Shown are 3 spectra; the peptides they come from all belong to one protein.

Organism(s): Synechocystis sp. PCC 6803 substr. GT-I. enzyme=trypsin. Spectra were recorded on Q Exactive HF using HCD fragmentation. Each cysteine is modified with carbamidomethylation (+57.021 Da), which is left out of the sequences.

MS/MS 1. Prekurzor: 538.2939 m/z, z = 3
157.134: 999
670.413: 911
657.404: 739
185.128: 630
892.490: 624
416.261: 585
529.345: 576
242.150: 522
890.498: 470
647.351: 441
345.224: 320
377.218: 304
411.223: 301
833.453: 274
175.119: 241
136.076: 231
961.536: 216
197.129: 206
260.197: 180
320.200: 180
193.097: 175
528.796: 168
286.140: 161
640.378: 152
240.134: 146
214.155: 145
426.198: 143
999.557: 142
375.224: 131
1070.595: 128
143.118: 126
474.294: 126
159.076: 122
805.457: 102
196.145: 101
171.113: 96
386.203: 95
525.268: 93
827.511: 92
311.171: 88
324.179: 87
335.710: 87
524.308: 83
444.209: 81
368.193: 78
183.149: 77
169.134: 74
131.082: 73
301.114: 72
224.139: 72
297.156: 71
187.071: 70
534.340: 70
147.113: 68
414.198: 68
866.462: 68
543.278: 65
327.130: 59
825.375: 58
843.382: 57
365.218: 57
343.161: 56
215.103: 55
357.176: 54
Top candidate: GTVDAVAGDGIQLAGLR [confident, 99%]
What each peak is:
157.134: 999 [none]
670.413: 911 [none]
657.404: 739 [y6]
185.128: 630 [none]
892.490: 624 [none]
416.261: 585 [y4]
529.345: 576 [y5]
242.150: 522 [int. AVA]
890.498: 470 [none]
647.351: 441 [none]
345.224: 320 [y3]
377.218: 304 [none]
411.223: 301 [none]
833.453: 274 [none]
175.119: 241 [y1]
136.076: 231 [none]
961.536: 216 [none]
197.129: 206 [none]
260.197: 180 [none]
320.200: 180 [none]
193.097: 175 [none]
528.796: 168 [none]
286.140: 161 [int. VDA]
640.378: 152 [y6-NH3]
240.134: 146 [b3-H2O]
214.155: 145 [none]
426.198: 143 [b5-H2O]
999.557: 142 [y10]
375.224: 131 [none]
1070.595: 128 [y11]
143.118: 126 [none]
474.294: 126 [none]
159.076: 122 [b2]
805.457: 102 [none]
196.145: 101 [none]
171.113: 96 [none]
386.203: 95 [none]
525.268: 93 [b6-H2O]
827.511: 92 [y8]
311.171: 88 [none]
324.179: 87 [none]
335.710: 87 [none]
524.308: 83 [none]
444.209: 81 [b5]
368.193: 78 [none]
183.149: 77 [none]
169.134: 74 [none]
131.082: 73 [a2]
301.114: 72 [int. AGDG]
224.139: 72 [none]
297.156: 71 [none]
187.071: 70 [none]
534.340: 70 [none]
147.113: 68 [none]
414.198: 68 [int. DGIQ]
866.462: 68 [none]
543.278: 65 [b6]
327.130: 59 [none]
825.375: 58 [b10-H2O]
843.382: 57 [b10]
365.218: 57 [none]
343.161: 56 [int. VAGD]
215.103: 55 [none]
357.176: 54 [int. DAVA]

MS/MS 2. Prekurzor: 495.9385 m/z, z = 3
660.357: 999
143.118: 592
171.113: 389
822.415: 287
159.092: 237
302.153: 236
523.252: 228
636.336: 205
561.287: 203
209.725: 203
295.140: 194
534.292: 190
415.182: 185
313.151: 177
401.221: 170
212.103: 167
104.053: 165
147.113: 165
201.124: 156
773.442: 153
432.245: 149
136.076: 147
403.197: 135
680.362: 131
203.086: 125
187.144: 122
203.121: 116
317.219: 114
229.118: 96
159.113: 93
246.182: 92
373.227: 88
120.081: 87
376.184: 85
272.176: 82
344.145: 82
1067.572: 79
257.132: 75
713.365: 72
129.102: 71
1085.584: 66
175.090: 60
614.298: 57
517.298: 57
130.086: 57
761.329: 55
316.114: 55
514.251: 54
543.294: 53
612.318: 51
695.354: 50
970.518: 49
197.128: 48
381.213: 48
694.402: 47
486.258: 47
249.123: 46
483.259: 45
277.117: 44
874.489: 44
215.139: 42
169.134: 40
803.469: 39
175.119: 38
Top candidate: VAMVPNTIVEDAVK [confident, 99%]
What each peak is:
660.357: 999 [y6]
143.118: 592 [a2]
171.113: 389 [b2]
822.415: 287 [none]
159.092: 237 [none]
302.153: 236 [b3]
523.252: 228 [none]
636.336: 205 [none]
561.287: 203 [y5]
209.725: 203 [none]
295.140: 194 [int. PNT-H2O]
534.292: 190 [y10-H2O(2+)]
415.182: 185 [int. VEDA]
313.151: 177 [int. PNT]
401.221: 170 [b4]
212.103: 167 [int. PN]
104.053: 165 [immonium M]
147.113: 165 [y1]
201.124: 156 [int. VE-CO]
773.442: 153 [y7]
432.245: 149 [y4]
136.076: 147 [none]
403.197: 135 [none]
680.362: 131 [none]
203.086: 125 [int. AM]
187.144: 122 [int. TI-CO]
203.121: 116 [none]
317.219: 114 [y3]
229.118: 96 [int. VE]
159.113: 93 [y3(2+)]
246.182: 92 [y2]
373.227: 88 [a4]
120.081: 87 [none]
376.184: 85 [none]
272.176: 82 [none]
344.145: 82 [int. VED]
1067.572: 79 [y10-H2O]
257.132: 75 [none]
713.365: 72 [b7]
129.102: 71 [y1-H2O]
1085.584: 66 [y10]
175.090: 60 [int. AM-CO]
614.298: 57 [none]
517.298: 57 [none]
130.086: 57 [y1-NH3]
761.329: 55 [none]
316.114: 55 [int. EDA]
514.251: 54 [none]
543.294: 53 [y10(2+)]
612.318: 51 [b6]
695.354: 50 [b7-H2O]
970.518: 49 [y9-H2O]
197.128: 48 [int. VP]
381.213: 48 [none]
694.402: 47 [none]
486.258: 47 [y9-NH3(2+)]
249.123: 46 [none]
483.259: 45 [none]
277.117: 44 [none]
874.489: 44 [y8]
215.139: 42 [int. TI]
169.134: 40 [int. VP-CO]
803.469: 39 [none]
175.119: 38 [none]
Probably mixed in: AVWLFNDK [z=2] - 376.184 -> y3 | 523.252 -> y4 | 636.336 -> y5 | 822.415 -> y6

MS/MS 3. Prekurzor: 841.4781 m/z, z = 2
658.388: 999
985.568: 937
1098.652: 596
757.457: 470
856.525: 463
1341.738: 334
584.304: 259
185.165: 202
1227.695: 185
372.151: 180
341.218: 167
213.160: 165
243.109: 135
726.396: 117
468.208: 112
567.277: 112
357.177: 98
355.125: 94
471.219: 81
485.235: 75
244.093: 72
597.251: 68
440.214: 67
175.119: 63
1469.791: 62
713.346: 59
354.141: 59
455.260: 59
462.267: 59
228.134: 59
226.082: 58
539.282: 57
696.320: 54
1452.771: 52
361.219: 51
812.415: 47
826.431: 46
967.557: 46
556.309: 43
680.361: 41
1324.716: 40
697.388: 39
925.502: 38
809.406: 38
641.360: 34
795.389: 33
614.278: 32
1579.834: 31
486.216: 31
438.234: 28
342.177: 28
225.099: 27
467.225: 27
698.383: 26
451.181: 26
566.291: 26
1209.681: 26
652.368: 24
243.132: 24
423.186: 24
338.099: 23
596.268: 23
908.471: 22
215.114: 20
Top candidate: IVQNEIEVVPVTSVR [confident, 99%]
What each peak is:
658.388: 999 [y6]
985.568: 937 [y9]
1098.652: 596 [y10]
757.457: 470 [y7]
856.525: 463 [y8]
1341.738: 334 [y12]
584.304: 259 [b5]
185.165: 202 [a2]
1227.695: 185 [y11]
372.151: 180 [int. QNE]
341.218: 167 [b3]
213.160: 165 [b2]
243.109: 135 [int. QN]
726.396: 117 [y13-H2O(2+)]
468.208: 112 [none]
567.277: 112 [b5-NH3]
357.177: 98 [int. NEI]
355.125: 94 [none]
471.219: 81 [int. VQNE]
485.235: 75 [int. QNEI]
244.093: 72 [int. NE]
597.251: 68 [none]
440.214: 67 [none]
175.119: 63 [y1]
1469.791: 62 [y13]
713.346: 59 [none]
354.141: 59 [int. QNE-H2O]
455.260: 59 [b4]
462.267: 59 [y4]
228.134: 59 [int. VQ]
226.082: 58 [int. NE-H2O]
539.282: 57 [none]
696.320: 54 [none]
1452.771: 52 [y13-NH3]
361.219: 51 [y3]
812.415: 47 [none]
826.431: 46 [b7]
967.557: 46 [y9-H2O]
556.309: 43 [a5]
680.361: 41 [b6-NH3]
1324.716: 40 [y12-NH3]
697.388: 39 [b6]
925.502: 38 [b8]
809.406: 38 [b7-NH3]
641.360: 34 [y6-NH3]
795.389: 33 [none]
614.278: 32 [none]
1579.834: 31 [none]
486.216: 31 [int. NEIE]
438.234: 28 [b4-NH3]
342.177: 28 [int. VQN]
225.099: 27 [none]
467.225: 27 [none]
698.383: 26 [none]
451.181: 26 [none]
566.291: 26 [b5-H2O]
1209.681: 26 [y11-H2O]
652.368: 24 [none]
243.132: 24 [int. EI]
423.186: 24 [none]
338.099: 23 [none]
596.268: 23 [none]
908.471: 22 [b8-NH3]
215.114: 20 [int. QN-CO]

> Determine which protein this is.
Sll1762 protein (sll1762, P73643).

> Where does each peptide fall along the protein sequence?
VAMVPNTIVEDAVK (233-246), IVQNEIEVVPVTSVR (247-261), GTVDAVAGDGIQLAGLR (270-286).

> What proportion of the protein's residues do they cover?
46 of 382 residues (12%).